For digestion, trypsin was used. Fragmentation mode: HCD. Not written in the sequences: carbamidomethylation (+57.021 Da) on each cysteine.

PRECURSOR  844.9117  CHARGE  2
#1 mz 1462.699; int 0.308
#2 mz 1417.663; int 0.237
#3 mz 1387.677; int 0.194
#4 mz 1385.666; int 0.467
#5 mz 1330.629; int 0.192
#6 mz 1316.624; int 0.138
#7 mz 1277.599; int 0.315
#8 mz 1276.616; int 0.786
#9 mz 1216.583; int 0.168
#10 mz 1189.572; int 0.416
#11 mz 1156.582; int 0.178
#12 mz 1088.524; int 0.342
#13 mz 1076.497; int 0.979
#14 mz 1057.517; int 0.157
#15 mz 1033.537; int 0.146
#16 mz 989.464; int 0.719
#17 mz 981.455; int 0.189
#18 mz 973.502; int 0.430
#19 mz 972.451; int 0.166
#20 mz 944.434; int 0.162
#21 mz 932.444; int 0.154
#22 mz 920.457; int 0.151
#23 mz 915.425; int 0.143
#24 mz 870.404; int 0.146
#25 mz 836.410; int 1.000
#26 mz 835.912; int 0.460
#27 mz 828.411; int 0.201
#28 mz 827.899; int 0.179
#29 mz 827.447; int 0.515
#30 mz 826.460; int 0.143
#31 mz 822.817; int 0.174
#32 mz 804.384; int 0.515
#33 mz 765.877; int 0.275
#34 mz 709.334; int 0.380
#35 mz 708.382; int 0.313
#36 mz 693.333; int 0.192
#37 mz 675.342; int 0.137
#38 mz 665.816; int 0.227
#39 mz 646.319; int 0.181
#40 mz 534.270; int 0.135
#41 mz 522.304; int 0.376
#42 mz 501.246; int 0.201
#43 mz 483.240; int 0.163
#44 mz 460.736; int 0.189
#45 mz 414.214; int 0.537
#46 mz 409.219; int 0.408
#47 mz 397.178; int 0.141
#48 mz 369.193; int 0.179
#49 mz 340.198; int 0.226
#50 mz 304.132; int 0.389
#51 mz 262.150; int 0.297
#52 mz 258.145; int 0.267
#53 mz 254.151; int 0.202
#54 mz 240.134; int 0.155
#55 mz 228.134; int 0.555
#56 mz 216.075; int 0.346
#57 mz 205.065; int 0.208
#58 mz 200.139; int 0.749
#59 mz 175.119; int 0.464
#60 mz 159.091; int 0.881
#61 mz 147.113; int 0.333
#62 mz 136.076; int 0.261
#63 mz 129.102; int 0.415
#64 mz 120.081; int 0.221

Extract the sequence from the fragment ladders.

At charge 2+, a precursor m/z of 844.9117 gives a neutral mass of 1687.809 Da.

The y series is read from the C-terminus and starts from water plus a proton (19.018):
y1 175.119: +156.101 = R
y2 262.150: +87.031 = S
y3 409.219: +147.069 = F
y4 522.304: +113.085 = L/I
y5 708.382: +186.078 = W
y7 973.502: +265.120 = maybe H + Q; order not shown
y8 1088.524: +115.022 = D
y9 1216.583: +128.059 = Q
y10 1330.629: +114.046 = N
y11 1417.663: +87.034 = S
Mass difference, last y ion to MH+: 271.15 = an unresolved gap

What the steps support is {271.15}SNQD{265.120}WLFSR; they leave the rest open. I and L are not distinguished.

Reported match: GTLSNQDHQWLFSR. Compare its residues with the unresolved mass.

GTL weighs 271.153, for the gap of 271.15.
HQ weighs 265.117, for the gap of 265.120.
Calculated mass 1687.807 Da; observed 1687.809 Da.

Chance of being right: 0.99
Assigned peaks: immonium F 120.081 | immonium W 159.091 | y1 175.119 | b3-H2O 254.151 | y2 262.150 | y3 409.219 | y4 522.304 | internal WLFS 534.270 | y10++ 665.816 | y5 708.382 | y11++ 709.334 | y12++ 765.877 | parent-H2O++ 835.912 | y7 973.502 | y8 1088.524 | y9 1216.583 | y10 1330.629 | y11 1417.663